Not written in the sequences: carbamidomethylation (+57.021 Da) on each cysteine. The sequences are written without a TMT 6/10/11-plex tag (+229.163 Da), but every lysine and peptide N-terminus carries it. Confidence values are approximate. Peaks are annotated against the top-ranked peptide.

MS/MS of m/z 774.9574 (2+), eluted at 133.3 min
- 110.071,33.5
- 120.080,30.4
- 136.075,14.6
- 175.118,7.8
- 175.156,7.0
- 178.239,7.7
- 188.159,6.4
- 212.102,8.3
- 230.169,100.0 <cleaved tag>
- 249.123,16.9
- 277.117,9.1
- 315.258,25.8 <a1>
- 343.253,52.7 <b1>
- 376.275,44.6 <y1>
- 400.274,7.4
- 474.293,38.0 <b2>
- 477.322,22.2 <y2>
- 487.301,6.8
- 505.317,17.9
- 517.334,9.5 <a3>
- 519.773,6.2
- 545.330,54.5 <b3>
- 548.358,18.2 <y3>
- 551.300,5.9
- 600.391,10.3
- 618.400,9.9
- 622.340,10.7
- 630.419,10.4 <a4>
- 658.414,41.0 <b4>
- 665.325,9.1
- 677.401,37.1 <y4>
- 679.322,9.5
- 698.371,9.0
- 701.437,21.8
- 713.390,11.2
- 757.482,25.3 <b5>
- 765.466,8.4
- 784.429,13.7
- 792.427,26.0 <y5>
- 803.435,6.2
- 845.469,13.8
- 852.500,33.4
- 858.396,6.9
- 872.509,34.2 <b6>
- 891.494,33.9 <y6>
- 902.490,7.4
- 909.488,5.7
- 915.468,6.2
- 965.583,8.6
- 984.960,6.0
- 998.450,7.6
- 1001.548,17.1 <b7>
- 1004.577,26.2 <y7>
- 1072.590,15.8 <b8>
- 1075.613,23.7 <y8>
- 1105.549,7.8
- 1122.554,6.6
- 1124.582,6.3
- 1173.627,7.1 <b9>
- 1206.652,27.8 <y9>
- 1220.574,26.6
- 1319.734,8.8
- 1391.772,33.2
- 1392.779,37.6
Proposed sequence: LMAIVDEATK
ID confidence: 0.99
Other contenders: -
Molecular formula: C63[13C]8H123N13[15N]2O20S
Calculated mass: 1547.8999 Da
Explained intensity: 57%
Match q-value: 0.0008
Protein: Apolipoprotein A-I (APOA1, A0ABI7YH13)
Measured neutral mass: 1547.900 Da
Specificity: one end was not made by the enzyme
Stretches of unproven order: none

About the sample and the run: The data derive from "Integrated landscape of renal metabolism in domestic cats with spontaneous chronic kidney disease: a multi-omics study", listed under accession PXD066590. The analysed material came from Felis catus. Recorded for this sample: material: kidney cortex. Digest: trypsin. The instrument used was Orbitrap Fusion Lumos.